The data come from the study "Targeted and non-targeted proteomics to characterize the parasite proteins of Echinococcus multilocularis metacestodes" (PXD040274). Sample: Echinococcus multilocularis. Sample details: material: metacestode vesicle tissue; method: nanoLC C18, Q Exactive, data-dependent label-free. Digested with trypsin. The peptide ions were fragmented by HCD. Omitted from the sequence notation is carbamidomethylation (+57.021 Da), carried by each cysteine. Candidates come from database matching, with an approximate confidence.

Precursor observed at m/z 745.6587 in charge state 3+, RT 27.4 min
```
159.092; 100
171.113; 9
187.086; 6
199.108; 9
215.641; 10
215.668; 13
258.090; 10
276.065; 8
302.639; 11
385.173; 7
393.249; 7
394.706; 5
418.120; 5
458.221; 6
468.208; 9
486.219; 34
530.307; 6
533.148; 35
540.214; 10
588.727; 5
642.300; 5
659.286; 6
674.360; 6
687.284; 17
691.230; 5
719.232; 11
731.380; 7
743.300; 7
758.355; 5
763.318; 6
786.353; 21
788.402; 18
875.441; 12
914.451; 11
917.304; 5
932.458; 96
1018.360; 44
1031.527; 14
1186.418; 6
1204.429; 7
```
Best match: TPTGEPCCDWVGSGGSGHFVK, 99%
Calculated mass: 2233.9521 Da
Intensity explained: 78%
Bond coverage: 12 of 20
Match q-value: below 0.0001
Taxon: Echinococcus multilocularis
Precursor neutral mass: 2233.954 Da
Ions assigned:
  393.249 y3
  530.307 y4
  674.360 y6
  731.380 y7
  788.402 y8
  394.706 y8++
  875.441 y9
  932.458 y10
  1031.527 y11
  199.108 b2
  486.219 b5
  743.300 b7
  1018.360 b9
  1204.429 b10
  914.451 y10-H2O
  458.221 y10-NH3++
  468.208 b5-H2O
  1186.418 b10-H2O
  171.113 a2
  258.090 internal PC
  276.065 internal CD
  385.173 internal PTGE
  418.120 internal PCC
  533.148 internal PCCD
  159.092 W immonium